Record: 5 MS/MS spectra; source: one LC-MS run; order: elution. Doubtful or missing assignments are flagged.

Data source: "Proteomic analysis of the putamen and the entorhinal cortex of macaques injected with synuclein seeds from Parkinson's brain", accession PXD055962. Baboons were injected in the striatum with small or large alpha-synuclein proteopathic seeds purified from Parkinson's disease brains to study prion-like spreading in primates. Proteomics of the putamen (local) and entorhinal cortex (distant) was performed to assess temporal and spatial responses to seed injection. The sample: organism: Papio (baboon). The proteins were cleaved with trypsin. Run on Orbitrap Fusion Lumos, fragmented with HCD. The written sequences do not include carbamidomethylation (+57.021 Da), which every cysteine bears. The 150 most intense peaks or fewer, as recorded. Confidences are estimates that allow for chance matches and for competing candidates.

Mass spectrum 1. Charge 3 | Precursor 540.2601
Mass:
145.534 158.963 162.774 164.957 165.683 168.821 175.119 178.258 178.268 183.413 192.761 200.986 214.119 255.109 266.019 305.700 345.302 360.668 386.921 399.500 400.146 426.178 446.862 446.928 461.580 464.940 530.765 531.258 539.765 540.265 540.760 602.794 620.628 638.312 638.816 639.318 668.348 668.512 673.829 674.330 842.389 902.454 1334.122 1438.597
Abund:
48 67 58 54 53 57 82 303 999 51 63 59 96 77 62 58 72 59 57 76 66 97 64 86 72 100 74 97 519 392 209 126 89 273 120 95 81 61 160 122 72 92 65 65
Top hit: GGSAAATSNPHHENIR (0.90)
Chemical formula: C65H103N25O24 | Intensity explained: 23%
Peak labels: 638.31 y11++; 673.83 y12++; 602.79 y10++; 674.33 y12++ M+1; 638.82 y11++ M+1; 214.12 internal AAA; 639.32 y11++ M+2; 902.45 y7; 175.12 y1; 668.35 y5; 255.11 b4-H2O

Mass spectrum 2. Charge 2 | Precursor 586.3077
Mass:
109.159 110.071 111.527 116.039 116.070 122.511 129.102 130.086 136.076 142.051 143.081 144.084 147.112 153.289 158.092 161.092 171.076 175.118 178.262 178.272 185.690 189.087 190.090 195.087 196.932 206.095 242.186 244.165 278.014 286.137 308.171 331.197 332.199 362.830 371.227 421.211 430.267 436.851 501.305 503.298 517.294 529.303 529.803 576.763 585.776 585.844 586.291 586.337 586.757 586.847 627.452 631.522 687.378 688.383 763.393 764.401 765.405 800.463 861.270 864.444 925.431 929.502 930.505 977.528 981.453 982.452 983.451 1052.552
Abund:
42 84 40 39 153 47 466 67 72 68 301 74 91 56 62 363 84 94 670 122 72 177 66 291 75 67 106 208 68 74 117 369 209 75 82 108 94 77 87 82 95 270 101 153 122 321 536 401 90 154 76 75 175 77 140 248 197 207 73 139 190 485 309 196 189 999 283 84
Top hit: GHIFAEELQK (0.90)
Chemical formula: C53H82N14O16 | Intensity explained: 14%
Peak labels: 129.10 y1-H2O; 195.09 b2; 977.53 y8; 864.44 y7; 308.17 b3; 517.29 y4; 147.11 y1; 110.07 imm(H); 371.23 y3-NH3; 130.09 y1-NH3
Probable co-eluting peptide: STGCDFAVSPK (2+), giving 189.09 b2; 244.17 y2; 331.20 y3; 430.27 y4; 501.31 y5; 763.39 y7

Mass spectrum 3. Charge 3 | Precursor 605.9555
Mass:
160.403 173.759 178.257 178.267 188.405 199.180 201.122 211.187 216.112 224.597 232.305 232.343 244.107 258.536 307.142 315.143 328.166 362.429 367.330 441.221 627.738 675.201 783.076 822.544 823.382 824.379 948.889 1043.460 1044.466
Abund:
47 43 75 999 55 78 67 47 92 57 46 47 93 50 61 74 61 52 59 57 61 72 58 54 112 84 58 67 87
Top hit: GWAPTFIGYSMQGLCK (0.90)
Chemical formula: C83H122N20O22S2 | Intensity explained: 24%
Peak labels: 823.38 y7; 244.11 b2; 216.11 a2; 1044.47 y9 M+1; 824.38 y7 M+1; 315.14 b3; 1043.46 y9; 307.14 y2

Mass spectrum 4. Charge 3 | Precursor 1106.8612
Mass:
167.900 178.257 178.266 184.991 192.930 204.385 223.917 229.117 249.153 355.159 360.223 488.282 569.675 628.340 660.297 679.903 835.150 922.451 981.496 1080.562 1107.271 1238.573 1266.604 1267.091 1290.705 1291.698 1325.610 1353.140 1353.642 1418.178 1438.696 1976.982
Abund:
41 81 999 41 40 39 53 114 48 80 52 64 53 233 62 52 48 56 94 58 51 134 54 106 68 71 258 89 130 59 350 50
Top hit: LDGSLETANEILDSASHDCPLVTQTYGAAAAK (0.60)
Peak labels: 1325.61 b25-H2O++; 229.12 b2; 981.50 y10; 355.16 b4-H2O; 1291.70 y13 M+1; 1290.71 y13; 488.28 y6; 1080.56 y11; 1266.60 y24++; 360.22 y4

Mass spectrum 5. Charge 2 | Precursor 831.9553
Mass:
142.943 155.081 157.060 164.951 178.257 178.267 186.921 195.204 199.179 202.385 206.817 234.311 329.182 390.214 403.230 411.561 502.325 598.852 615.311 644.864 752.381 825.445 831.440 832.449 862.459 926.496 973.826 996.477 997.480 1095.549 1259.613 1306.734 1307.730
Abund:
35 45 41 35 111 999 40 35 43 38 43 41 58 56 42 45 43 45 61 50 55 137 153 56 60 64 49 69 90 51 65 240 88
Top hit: EAGVPGLLTPLPDLDR (0.90)
Chemical formula: C74H123N19O24 | Intensity explained: 22%
Peak labels: 1306.73 y12; 825.45 y7; 1307.73 y12 M+1; 926.50 y8; 615.31 y5; 644.86 y12-H2O++; 403.23 y3